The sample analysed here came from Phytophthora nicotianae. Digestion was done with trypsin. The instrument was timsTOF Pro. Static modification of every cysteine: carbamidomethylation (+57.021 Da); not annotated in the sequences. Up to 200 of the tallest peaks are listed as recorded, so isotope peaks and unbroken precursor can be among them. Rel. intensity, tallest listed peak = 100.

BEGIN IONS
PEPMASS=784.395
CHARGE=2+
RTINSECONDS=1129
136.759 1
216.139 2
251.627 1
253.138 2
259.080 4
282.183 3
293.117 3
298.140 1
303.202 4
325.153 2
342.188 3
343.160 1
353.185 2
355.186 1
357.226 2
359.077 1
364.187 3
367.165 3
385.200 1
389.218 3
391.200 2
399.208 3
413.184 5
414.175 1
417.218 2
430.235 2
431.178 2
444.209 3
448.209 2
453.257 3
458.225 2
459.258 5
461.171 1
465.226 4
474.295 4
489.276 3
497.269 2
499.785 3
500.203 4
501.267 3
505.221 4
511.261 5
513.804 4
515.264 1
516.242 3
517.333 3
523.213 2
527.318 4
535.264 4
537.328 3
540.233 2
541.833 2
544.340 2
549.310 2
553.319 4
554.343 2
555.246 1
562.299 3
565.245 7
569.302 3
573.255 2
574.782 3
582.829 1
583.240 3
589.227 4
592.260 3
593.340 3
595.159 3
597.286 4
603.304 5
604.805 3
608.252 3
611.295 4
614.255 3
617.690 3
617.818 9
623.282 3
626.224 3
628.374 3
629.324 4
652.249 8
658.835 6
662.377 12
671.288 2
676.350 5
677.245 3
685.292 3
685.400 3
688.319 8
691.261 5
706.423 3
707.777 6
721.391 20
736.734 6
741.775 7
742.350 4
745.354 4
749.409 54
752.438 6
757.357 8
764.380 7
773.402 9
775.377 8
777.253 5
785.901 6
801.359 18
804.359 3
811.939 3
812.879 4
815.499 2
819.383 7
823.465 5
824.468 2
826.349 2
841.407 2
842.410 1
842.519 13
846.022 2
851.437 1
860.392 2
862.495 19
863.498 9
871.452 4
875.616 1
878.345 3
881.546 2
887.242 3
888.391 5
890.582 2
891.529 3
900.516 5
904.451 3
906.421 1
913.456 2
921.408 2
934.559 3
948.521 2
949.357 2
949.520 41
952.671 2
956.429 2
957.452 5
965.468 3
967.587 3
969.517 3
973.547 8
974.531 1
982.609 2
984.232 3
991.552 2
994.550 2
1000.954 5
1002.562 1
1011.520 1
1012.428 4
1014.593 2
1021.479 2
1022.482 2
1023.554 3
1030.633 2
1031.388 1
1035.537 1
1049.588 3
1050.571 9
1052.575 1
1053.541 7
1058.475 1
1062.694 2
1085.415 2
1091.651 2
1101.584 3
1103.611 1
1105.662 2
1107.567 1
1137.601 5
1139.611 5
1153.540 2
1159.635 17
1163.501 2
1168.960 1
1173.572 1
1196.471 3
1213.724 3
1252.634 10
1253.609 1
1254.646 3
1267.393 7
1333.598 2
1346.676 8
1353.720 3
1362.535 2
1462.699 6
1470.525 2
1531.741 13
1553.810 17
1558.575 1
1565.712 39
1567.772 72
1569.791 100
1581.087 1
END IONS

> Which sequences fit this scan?
ESVDSTSISSTEVVK
ID confidence: very high
Runners-up: none

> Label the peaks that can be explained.
298.140 b_3-H2O+, 431.178 b_4+, 474.295 y_4+, 500.203 b_5-H2O+, 569.302 y_11++, 617.818 y_12-H2O++, 662.377 y_6+, 676.350 y_13++, 749.409 y_7+, 775.377 parent-H2O++, 801.359 b_8-H2O+, 819.383 b_8+, 862.495 y_8+, 863.498 y_8+ isotope, 888.391 b_9-H2O+, 906.421 b_9+, 949.520 y_9+, 1050.571 y_10+, 1137.601 y_11+, 1252.634 y_12+, 1567.772 parent+

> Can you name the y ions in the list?
y4, y6, y7, y8, y9, y10, y11, y12 and y13.

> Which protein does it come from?
Uncharacterized protein (L916_15141, W2IDC4), residues 761 to 775; it is shared, with other genes numbering 4.

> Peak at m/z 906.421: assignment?
The identity of the m/z 906.421 peak is b_9+: the first 9 residues (ESVDSTSIS), charge 1+.

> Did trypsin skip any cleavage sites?
The peptide contains none.